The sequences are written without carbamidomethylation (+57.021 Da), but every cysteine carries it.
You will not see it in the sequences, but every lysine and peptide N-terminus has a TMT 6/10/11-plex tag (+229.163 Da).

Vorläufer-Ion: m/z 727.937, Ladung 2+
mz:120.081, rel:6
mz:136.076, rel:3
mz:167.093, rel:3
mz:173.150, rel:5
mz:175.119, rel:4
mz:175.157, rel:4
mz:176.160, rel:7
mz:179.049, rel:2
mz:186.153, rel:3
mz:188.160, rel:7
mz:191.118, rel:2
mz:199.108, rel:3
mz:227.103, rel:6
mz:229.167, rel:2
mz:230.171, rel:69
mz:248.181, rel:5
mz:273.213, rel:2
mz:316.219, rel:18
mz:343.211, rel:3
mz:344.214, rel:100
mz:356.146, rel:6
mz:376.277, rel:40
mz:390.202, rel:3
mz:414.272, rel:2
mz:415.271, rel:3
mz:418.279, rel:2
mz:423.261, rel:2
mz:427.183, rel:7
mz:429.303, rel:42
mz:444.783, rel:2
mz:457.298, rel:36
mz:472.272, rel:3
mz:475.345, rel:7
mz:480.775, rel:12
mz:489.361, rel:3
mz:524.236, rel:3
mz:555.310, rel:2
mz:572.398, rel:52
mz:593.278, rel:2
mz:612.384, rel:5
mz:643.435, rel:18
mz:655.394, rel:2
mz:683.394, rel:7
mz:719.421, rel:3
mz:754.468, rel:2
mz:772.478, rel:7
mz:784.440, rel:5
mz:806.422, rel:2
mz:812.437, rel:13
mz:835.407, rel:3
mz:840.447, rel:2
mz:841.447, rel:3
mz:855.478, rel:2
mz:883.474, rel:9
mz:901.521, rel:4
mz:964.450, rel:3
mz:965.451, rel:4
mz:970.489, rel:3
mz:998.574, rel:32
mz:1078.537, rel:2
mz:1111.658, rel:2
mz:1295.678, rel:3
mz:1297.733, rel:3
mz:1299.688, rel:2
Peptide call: NIPEEAPVK [near certain, 99%]
Elemental formula: C60[13C]8H113N13[15N]2O19
Monoisotopic mass: 1453.8546 Da
Explained intensity: 79%
Cleavages seen: 8 of 8
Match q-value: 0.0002
From protein: NAD(P) transhydrogenase, mitochondrial (Nnt, Q61941)
Protein positions: 443-451
Organism: Mus musculus
Neutral mass: 1453.859 Da
Residues whose order the peaks leave open: none
Assigned peaks: 199.108 is internal-PE-CO, 227.103 is internal-PE, 230.171 is tag ion, 316.219 is a1, 344.214 is b1, 356.146 is internal-PEE, 376.277 is y1, 427.183 is internal-PEEA, 429.303 is a2, 457.298 is b2, 475.345 is y2, 524.236 is internal-PEEAP, 572.398 is y3, 643.435 is y4, 655.394 is a4, 683.394 is b4, 719.421 is precursor-NH3++, 754.468 is y5-H2O, 772.478 is y5, 784.440 is a5, 812.437 is b5, 855.478 is a6, 883.474 is b6, 901.521 is y6, 998.574 is y7, 1111.658 is y8

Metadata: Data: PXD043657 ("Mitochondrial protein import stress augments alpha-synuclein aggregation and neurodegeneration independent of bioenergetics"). The sample comes from Mus musculus. Conditions of this sample: material: spinal cord, Triton X-100 insoluble fraction; extract: 0.5% Triton X-100 insoluble fraction. Proteins were subjected to digestion with trypsin. Spectra from Orbitrap Fusion Lumos.